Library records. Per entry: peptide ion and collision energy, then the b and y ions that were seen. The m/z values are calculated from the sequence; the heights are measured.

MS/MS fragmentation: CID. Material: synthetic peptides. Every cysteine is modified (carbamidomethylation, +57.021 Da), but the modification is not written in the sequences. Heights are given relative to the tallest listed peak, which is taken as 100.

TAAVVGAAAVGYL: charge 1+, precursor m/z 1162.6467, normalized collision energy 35
1031.552 / 100 b12
811.467 / 51 b10
712.399 / 32 b9
868.489 / 28 b11
641.362 / 8 b8
721.388 / 6 y8
570.325 / 3 b7
820.456 / 3 y9
919.525 / 2 y10
442.266 / 1 b5
990.562 / 1 y11

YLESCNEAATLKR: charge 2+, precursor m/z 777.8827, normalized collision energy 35
639.809 / 100 y11 2+
1149.568 / 83 y10
575.288 / 73 y10 2+
659.420 / 65 y6
1278.611 / 52 y11
902.505 / 50 y8
1062.536 / 42 y9
588.383 / 40 y5
517.346 / 38 y4
696.351 / 37 y12 2+
788.462 / 25 y7
277.155 / 17 b2
416.298 / 14 y3
896.345 / 10 b7
303.214 / 9 y2
531.772 / 9 y9 2+
406.197 / 7 b3
967.383 / 5 b8
1038.420 / 5 b9
1252.551 / 5 b11
493.229 / 4 b4
1139.467 / 4 b10
1380.646 / 3 b12
451.756 / 2 y8 2+
653.260 / 2 b5
767.303 / 2 b6
330.214 / 1 y6 2+
690.827 / 1 b12 2+
1391.695 / 1 y12

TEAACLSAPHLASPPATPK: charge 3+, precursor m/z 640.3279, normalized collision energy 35
844.943 / 100 y17 2+
773.906 / 31 y15 2+
593.833 / 28 y12 2+
809.424 / 27 y16 2+
693.891 / 15 y14 2+
558.314 / 14 y11 2+
231.098 / 12 b2
838.409 / 8 b17 2+
302.135 / 7 b3
733.319 / 7 b7
509.788 / 6 y10 2+
768.425 / 6 y8
610.356 / 5 y6
697.388 / 5 y7
373.172 / 4 b4
611.798 / 4 b12 2+
703.840 / 4 b14 2+
576.279 / 3 b11 2+
804.356 / 3 b8
881.509 / 3 y9
244.166 / 2 y2
533.202 / 2 b5
787.885 / 2 b16 2+
909.464 / 2 y18 2+
345.213 / 1 y3
752.367 / 1 b15 2+
886.935 / 1 b18 2+
1115.621 / 1 y11